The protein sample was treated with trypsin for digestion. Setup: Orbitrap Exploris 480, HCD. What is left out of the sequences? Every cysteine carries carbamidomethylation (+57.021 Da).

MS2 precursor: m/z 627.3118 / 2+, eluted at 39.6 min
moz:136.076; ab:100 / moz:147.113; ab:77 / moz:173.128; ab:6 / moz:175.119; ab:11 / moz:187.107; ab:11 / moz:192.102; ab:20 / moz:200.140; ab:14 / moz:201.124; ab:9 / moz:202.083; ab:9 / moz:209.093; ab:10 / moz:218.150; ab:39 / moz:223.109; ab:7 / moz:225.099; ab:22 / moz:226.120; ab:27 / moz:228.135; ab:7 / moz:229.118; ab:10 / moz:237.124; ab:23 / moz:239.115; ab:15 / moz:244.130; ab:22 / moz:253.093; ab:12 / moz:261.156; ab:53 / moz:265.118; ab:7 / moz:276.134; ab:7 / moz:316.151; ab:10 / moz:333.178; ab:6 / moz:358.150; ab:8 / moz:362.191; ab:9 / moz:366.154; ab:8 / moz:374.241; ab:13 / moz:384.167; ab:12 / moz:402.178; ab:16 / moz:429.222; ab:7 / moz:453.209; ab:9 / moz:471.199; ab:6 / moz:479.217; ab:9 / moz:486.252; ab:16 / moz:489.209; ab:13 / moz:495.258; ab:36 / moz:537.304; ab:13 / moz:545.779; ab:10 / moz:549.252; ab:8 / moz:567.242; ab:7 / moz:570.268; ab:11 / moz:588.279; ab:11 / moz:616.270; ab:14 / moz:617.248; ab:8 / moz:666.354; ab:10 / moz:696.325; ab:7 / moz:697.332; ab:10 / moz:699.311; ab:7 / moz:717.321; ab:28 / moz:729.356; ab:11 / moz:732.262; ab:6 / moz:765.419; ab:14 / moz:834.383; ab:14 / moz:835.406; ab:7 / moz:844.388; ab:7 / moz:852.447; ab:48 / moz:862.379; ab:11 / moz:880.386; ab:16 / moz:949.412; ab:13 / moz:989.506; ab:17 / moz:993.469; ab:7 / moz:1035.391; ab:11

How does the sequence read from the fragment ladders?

Precursor record: m/z 627.3118 | charge 2+ | neutral mass 1252.609 Da.

y series | from C-terminus | start H2O + H+ (19.018):
y1 147.113: +128.095 = K
y2 261.156: +114.043 = N
y3 374.241: +113.085 = L/I
y4 537.304: +163.063 = Y
y6 765.419: +228.115 = a gap that fits D + L/I, or E + V (order open)
y7 852.447: +87.028 = S
y8 989.506: +137.059 = H
Going from the last y ion to the whole peptide (MH+): 264.11 = a gap that fits T + Y (order open)

b ions read from the N-terminal end; the starting point is a proton (1.007):
b2 265.118: +264.111 = a gap that fits T + Y (order open)
b3 402.178: +137.060 = H
b4 489.209: +87.031 = S
b5 588.279: +99.070 = V
b6 717.321: +129.042 = E
b7 880.386: +163.065 = Y
b8 993.469: +113.083 = L/I
From the final b ion to the full peptide (MH+, water subtracted): 242.14 = a gap that fits E + L/I, or K + N (order open)

Partial sequence: [gap 264.111]HSVEYLNK. Leu and Ile weigh the same, so both are written L.

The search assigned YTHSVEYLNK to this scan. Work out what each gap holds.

- YT: calculated 264.111, observed 264.111
Total: 1252.609 Da calculated, 1252.609 Da from the precursor.

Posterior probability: 0.99
Peak labels: 136.076 -> immonium Y, 147.113 -> y1, 261.156 -> y2, 852.447 -> y7, 495.258 -> y8++, 717.321 -> b6, 237.124 -> a2, 225.099 -> internal-HS, 244.130 -> y2-NH3, 989.506 -> y8, 880.386 -> b7, 402.178 -> b3, 486.252 -> y8-H2O++, 239.115 -> internal-TH, 200.140 -> internal-LN-CO, 765.419 -> y6, 374.241 -> y3, 537.304 -> y4, 489.209 -> b4, 384.167 -> b3-H2O, 588.279 -> b5, 187.107 -> internal-SV, 570.268 -> b5-H2O, 862.379 -> b7-H2O, 545.779 -> y9++, 229.118 -> internal-VE, 316.151 -> internal-SVE, 453.209 -> internal-HSVE, 201.124 -> internal-VE-CO, 479.217 -> internal-SVEY, 228.135 -> internal-LN, 265.118 -> b2, 993.469 -> b8, 699.311 -> b6-H2O, 471.199 -> b4-H2O